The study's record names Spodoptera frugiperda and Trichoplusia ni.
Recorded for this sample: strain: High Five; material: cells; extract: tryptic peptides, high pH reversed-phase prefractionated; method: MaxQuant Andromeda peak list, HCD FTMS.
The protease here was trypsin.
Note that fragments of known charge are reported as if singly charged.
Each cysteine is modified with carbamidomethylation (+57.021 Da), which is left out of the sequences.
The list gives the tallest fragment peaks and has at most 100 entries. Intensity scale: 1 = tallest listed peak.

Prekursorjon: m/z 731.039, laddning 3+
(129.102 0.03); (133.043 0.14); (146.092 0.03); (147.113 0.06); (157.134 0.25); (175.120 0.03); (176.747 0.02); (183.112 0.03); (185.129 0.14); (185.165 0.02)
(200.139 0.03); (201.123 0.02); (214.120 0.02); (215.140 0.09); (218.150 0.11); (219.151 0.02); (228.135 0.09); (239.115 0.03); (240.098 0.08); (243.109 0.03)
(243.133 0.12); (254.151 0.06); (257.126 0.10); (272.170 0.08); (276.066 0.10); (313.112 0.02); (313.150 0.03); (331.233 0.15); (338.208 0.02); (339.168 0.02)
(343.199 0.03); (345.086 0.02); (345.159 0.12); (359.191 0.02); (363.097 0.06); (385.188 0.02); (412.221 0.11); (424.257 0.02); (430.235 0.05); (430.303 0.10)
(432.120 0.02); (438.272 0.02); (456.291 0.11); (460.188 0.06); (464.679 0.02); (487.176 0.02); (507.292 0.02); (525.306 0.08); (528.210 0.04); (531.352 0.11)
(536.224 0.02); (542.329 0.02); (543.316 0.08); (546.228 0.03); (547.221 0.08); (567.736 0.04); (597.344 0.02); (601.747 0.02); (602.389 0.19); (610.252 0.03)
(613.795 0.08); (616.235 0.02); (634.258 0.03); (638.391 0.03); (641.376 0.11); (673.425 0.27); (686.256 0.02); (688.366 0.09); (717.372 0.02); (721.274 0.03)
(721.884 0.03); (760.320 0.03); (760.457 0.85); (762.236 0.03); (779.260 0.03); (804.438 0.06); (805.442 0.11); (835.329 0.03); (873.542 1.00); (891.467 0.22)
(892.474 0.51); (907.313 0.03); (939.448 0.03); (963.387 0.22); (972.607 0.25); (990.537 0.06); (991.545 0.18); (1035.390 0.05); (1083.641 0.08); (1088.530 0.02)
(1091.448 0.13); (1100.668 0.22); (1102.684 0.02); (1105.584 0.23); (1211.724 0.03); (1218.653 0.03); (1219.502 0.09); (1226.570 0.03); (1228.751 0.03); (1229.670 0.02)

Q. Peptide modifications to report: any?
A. No modification to report.

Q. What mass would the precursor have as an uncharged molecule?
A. 2190.095 Da [(m/z − 1.00728) × 3].

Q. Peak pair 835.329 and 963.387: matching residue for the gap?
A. The match is glutamine (Q): gap 128.058, residue mass 128.059.

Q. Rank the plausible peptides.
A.
1. ALCDSSSNQQQVLSAATVIAK	0.99

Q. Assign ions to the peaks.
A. 873.54: y9 | 760.46: y8 | 673.43: y7 | 972.61: y10 | 157.13: a2 | 963.39: b9 | 1100.67: y11 | 602.39: y6 | 331.23: y3 | 133.04: imm C(cam) | 185.13: b2 | 1091.45: b10 | 345.16: b3 | 531.35: y5 | 218.15: y2 | 257.13: internal QQ | 430.30: y4 | 276.07: internal CD | 228.14: internal QV | 1219.50: b11 | 1083.64: y11-NH3 | 547.22: b5 | 363.10: internal CDS | 460.19: b4 | 147.11: y1 | 343.20: internal LSAA | 129.10: y1-H2O | 721.27: b7 | 200.14: y2-H2O | 634.26: b6 | 835.33: b8 | 243.11: internal NQ | 201.12: y2-NH3 | 616.24: b6-H2O | 345.09: internal CDS-H2O | 542.33: y11-NH3^2+

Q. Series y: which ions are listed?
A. y1, y2, y3, y4, y5, y6, y7, y8, y9, y10 and y11.

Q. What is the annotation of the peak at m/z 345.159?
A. The peak at m/z 345.159 is b3: the first 3 residues (ALC), charge 1+.

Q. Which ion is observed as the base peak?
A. The m/z 873.542 peak is y9, meaning the last 9 residues (LSAATVIAK), charge 1+.

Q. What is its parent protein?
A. Talin-1 (LOC118280010, A0A9R0F135, Spodoptera frugiperda), residues 1497 to 1517; it is shared, with other genes numbering 1.